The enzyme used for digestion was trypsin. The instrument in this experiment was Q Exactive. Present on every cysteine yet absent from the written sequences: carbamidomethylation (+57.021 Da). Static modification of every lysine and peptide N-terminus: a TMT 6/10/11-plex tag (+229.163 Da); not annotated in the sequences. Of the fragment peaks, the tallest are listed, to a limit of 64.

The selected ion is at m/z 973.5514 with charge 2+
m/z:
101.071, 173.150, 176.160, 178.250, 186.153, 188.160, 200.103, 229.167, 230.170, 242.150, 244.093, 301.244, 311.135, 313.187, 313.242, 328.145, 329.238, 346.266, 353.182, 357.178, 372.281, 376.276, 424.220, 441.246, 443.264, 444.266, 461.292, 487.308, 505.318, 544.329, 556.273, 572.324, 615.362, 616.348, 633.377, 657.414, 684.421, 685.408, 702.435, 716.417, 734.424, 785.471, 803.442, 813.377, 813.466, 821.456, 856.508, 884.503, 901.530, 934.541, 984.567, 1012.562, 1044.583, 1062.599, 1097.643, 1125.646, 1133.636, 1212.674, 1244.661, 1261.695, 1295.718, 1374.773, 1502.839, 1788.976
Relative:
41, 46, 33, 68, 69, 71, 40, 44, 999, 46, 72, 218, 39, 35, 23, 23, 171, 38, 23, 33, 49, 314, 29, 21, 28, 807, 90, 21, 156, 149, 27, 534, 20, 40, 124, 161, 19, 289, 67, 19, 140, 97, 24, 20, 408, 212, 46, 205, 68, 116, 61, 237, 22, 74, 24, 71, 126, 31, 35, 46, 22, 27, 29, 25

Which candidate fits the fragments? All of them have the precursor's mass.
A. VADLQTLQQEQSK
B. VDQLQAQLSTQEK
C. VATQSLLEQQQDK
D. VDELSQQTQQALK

B = VDQLQAQLSTQEK. b and y ion matches: 3 for A, 20 for B, 3 for C and 4 for D.

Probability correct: 99%
Marked peaks: {"101.071": "immonium Q", "200.103": "internal-QA", "230.170": "tag ion", "242.150": "internal-QL", "244.093": "internal-DQ", "301.244": "a1", "313.187": "internal-LQA", "329.238": "b1", "357.178": "internal-DQL", "376.276": "y1", "441.246": "internal-QLQA", "444.266": "b2", "487.308": "y2-H2O", "505.318": "y2", "544.329": "a3", "572.324": "b3", "615.362": "y3-H2O", "616.348": "y3-NH3", "633.377": "y3", "657.414": "a4", "685.408": "b4", "716.417": "y4-H2O", "734.424": "y4", "785.471": "a5", "803.442": "y5-H2O", "813.466": "b5", "821.456": "y5", "856.508": "a6", "884.503": "b6", "934.541": "y6", "984.567": "a7", "1012.562": "b7", "1044.583": "y7-H2O", "1062.599": "y7", "1125.646": "b8", "1133.636": "y8", "1212.674": "b9", "1244.661": "y9-NH3", "1261.695": "y9", "1295.718": "b10-H2O", "1374.773": "y10", "1502.839": "y11"}